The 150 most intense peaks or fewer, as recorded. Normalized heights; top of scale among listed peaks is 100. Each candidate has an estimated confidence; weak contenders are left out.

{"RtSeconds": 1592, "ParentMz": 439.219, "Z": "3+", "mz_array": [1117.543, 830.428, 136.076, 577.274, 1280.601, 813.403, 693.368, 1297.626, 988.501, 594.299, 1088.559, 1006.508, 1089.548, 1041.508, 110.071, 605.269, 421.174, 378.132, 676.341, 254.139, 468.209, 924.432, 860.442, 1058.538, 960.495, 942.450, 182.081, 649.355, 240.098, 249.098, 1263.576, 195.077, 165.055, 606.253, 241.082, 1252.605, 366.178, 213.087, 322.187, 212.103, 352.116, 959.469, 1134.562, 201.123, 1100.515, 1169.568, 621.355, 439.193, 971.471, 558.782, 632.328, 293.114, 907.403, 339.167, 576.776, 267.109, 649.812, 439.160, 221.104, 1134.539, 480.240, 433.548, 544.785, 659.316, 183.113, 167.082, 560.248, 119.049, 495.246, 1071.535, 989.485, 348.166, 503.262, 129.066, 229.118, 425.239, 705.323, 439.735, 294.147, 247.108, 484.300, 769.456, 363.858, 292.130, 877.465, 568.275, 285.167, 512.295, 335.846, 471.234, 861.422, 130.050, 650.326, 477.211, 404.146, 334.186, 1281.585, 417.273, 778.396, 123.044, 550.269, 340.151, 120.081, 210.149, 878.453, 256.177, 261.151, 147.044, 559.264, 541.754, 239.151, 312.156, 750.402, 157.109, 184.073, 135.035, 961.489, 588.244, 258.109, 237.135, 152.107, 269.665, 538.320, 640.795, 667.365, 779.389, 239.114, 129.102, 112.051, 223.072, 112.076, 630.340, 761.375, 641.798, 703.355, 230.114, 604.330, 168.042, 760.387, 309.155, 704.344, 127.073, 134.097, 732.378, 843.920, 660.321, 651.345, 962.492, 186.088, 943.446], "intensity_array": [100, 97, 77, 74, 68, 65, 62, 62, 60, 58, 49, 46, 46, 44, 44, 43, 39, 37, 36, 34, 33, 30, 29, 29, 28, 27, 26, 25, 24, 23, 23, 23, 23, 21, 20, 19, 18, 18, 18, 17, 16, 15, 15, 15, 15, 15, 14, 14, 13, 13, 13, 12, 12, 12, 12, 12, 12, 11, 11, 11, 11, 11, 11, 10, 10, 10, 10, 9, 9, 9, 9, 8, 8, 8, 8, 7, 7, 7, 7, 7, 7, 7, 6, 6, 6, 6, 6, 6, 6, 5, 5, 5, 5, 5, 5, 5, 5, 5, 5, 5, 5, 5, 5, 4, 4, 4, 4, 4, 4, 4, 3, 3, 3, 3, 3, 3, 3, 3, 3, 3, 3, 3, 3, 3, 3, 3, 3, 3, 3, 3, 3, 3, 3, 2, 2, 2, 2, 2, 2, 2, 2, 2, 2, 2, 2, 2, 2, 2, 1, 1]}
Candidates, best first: {"QEVEHVRQQY": "almost certain"}
Mods: none; Chemical formula: C56H86N18O19; Bond coverage: 8 of 9; Protein: Cingulin (CGN, Q9P2M7); Taxon: Homo sapiens; Neutral mass: 1314.635 Da; Order taken from the database: Q1-E2
Annotated peaks:
imm(H)	110.071
imm(Y)	136.076
y1	182.081
int(EV-CO)	201.123
int(EV)	229.118
a2	230.114
int(HV)	237.135
int(EH-CO)	239.114
b2-H2O	240.098
b2-NH3	241.082
int(EH-H2O)	249.098
int(VR)	256.177
b2	258.109
int(EH)	267.109
int(RQ)	285.167
y2-H2O	292.130
y2-NH3	293.114
b3-H2O	339.167
b3-NH3	340.151
int(VEH-H2O)	348.166
int(VEH)	366.178
y3-NH3	421.174
b4-H2O	468.209
y7-H2O(2+)	471.234
y7(2+)	480.240
b8-NH3(2+)	495.246
int(VRQQ)	512.295
b9-H2O(2+)	558.782
y4-NH3	577.274
y4	594.299
b5-H2O	605.269
b5-NH3	606.253
y5-NH3	676.341
y5	693.368
b6-H2O	704.344
b6-NH3	705.323
y6-NH3	813.403
y6	830.428
b7-H2O	860.442
b7-NH3	861.422
b7	878.453
y7-NH3	942.450
y7-NH3 13C	943.446
y7	959.469
b8-H2O	988.501
b8-NH3	989.485
b8	1006.508
y8-NH3	1041.508
y8	1058.538
b9-NH3	1117.543
b9	1134.562
y9-H2O	1169.568

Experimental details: Organism(s): Homo sapiens. Recorded for this sample: material: primary tumor tissue (sigmoid colon); clinical group: colon adenocarcinoma; extract: HLA class I peptides (W6/32 immunoprecipitation). Proteolytic digestion was not part of the sample preparation. The mass spectrometer was Orbitrap Ascend.